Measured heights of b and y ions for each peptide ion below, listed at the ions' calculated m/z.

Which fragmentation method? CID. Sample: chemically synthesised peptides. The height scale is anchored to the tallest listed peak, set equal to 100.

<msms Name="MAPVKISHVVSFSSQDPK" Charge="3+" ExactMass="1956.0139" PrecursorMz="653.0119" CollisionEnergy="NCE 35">
<mass_to_charge>203.085 244.129 244.166 264.154 300.138 320.696 331.161 359.193 364.212 399.206 432.742 448.211 482.276 487.251 531.810 547.280 574.283 575.326 640.385 659.325 661.315 692.376 715.867 727.417 735.892 779.915 808.384 829.449 857.435 864.476 877.975 895.416 905.961 913.494 963.544 994.484 1062.613 1093.552 1296.713</mass_to_charge>
<relInt>6 24 24 1 5 1 4 6 2 5 9 4 24 6 26 9 22 28 8 2 11 10 6 6 11 9 13 8 100 15 32 43 8 9 3 29 6 3 1</relInt>
<ann>"b(2)" "y(4)(2+)" "y(2)" "b(5)(2+)" "b(3)" "b(6)(2+)" "y(6)(2+)" "y(3)" "b(7)(2+)" "b(4)" "b(8)(2+)" "y(8)(2+)" "b(9)(2+)" "y(4)" "b(10)(2+)" "y(10)(2+)" "y(5)" "b(11)(2+)" "b(6)" "y(12)(2+)" "y(6)" "b(13)(2+)" "y(13)(2+)" "b(7)" "b(14)(2+)" "y(14)(2+)" "y(7)" "y(15)(2+)" "b(16)(2+)" "b(8)" "y(16)(2+)" "y(8)" "b(17)(2+)" "y(17)(2+)" "b(9)" "y(9)" "b(10)" "y(10)" "b(12)"</ann>
</msms>

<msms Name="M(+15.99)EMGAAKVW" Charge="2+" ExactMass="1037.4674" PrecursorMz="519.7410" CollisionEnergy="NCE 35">
<mass_to_charge>205.097 252.152 277.085 287.671 304.166 316.182 368.162 381.702 408.126 417.696 432.261 446.223 465.147 503.298 536.184 574.335 607.221 631.356 735.316 762.397 834.385 891.439</mass_to_charge>
<relInt>100 1 7 1 3 1 1 1 25 5 3 1 8 4 1 3 3 16 5 13 83 1</relInt>
<ann>"y(1)" "y(4)(2+)" "b(2)" "y(5)(2+)" "y(2)" "y(6)(2+)" "b(7)(2+)" "y(7)(2+)" "b(3)" "b(8)(2+)" "y(3)" "y(8)(2+)" "b(4)" "y(4)" "b(5)" "y(5)" "b(6)" "y(6)" "b(7)" "y(7)" "b(8)" "y(8)"</ann>
</msms>

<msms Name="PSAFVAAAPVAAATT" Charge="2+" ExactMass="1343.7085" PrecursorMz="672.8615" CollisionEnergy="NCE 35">
<mass_to_charge>221.113 256.129 292.150 363.187 403.198 434.225 502.266 533.293 573.303 630.346 644.340 701.383 715.377 772.420 812.430 843.457 911.499 942.525 982.536 1053.573 1089.594 1124.610 1160.631 1225.658 1247.663</mass_to_charge>
<relInt>2 1 1 1 2 4 19 1 10 100 47 40 98 11 1 23 7 3 4 6 1 10 1 1 1</relInt>
<ann>"y(2)" "b(3)" "y(3)" "y(4)" "b(4)" "y(5)" "b(5)" "y(6)" "b(6)" "y(7)" "b(7)" "y(8)" "b(8)" "y(9)" "b(9)" "y(10)" "b(10)" "y(11)" "b(11)" "b(12)" "y(12)" "b(13)" "y(13)" "b(14)" "y(14)"</ann>
</msms>